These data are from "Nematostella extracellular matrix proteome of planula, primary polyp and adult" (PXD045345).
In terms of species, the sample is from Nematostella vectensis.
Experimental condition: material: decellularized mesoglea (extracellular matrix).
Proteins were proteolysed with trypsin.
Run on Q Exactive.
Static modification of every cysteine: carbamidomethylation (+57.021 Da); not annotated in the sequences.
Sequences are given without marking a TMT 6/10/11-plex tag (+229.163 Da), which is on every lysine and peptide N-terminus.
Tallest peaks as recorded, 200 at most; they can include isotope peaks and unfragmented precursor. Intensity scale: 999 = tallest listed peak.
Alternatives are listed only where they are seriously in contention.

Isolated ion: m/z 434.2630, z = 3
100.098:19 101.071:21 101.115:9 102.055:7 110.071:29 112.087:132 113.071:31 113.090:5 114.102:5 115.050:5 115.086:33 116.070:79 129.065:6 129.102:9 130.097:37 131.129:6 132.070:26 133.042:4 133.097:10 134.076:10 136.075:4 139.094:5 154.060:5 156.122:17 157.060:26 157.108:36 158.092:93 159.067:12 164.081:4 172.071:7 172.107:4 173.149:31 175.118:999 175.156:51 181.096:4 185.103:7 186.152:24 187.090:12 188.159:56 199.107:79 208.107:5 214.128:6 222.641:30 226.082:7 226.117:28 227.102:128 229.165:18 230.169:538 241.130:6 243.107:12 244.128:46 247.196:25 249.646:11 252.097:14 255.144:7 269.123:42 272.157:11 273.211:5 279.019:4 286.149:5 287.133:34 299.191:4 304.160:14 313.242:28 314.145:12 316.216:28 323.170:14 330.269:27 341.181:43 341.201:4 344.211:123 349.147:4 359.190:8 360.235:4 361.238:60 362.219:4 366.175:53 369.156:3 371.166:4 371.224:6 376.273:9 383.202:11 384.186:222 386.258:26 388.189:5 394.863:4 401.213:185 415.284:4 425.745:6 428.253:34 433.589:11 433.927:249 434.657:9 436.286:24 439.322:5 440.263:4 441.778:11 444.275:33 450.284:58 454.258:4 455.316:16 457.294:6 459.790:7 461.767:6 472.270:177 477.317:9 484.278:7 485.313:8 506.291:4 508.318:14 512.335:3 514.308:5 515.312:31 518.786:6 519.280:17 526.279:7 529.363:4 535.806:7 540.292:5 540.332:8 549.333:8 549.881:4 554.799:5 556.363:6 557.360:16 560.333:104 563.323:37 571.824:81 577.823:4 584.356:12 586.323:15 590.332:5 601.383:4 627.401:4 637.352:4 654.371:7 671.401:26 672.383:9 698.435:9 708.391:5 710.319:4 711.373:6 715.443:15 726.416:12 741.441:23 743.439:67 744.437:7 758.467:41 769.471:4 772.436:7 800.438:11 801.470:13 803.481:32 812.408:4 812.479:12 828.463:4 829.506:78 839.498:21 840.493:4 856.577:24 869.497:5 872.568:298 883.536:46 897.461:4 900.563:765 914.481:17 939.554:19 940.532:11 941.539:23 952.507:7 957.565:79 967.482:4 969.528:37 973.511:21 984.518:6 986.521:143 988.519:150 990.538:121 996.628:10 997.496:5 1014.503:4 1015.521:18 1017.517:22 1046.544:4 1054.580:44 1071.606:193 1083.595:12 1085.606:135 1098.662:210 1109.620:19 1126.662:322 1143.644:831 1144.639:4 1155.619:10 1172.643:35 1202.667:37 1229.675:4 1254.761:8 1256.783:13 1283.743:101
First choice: NQAKPER - 99%
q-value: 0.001
From protein: Amine oxidase (NEMVEDRAFT_v1g230529, A7SMM6)
Observed mass: 1299.767 Da
Interpreted peaks:
- 101.071: immonium Q
- 102.055: immonium E
- 112.087: immonium R-NH3
- 113.090: immonium R-NH3 isotope
- 157.108: y1-H2O+
- 158.092: y1-NH3+
- 175.118: y1+
- 199.107: internal PE-CO
- 227.102: internal PE
- 230.169: intact tag
- 286.149: y2-H2O+
- 287.133: y2-NH3+
- 304.160: y2+
- 316.216: a1+
- 344.211: b1+
- 371.224: y4-NH3++
- 383.202: y3-H2O+
- 384.186: y3-NH3+
- 401.213: y3+
- 428.253: prec-H2O+++
- 441.778: b4-H2O++
- 444.275: a2+
- 454.258: b2-H2O+
- 455.316: internal KP
- 472.270: b2+
- 515.312: a3+
- 526.279: b3-NH3+
- 557.360: internal QAK
- 584.356: internal KPE
- 741.441: y4-NH3+
- 758.467: y4+
- 812.479: y5-NH3+
- 829.506: y5+
- 872.568: a4+
- 883.536: b4-NH3+
- 900.563: b4+
- 939.554: y6-H2O+
- 940.532: y6-NH3+
- 957.565: y6+
- 1098.662: a6+
- 1126.662: b6+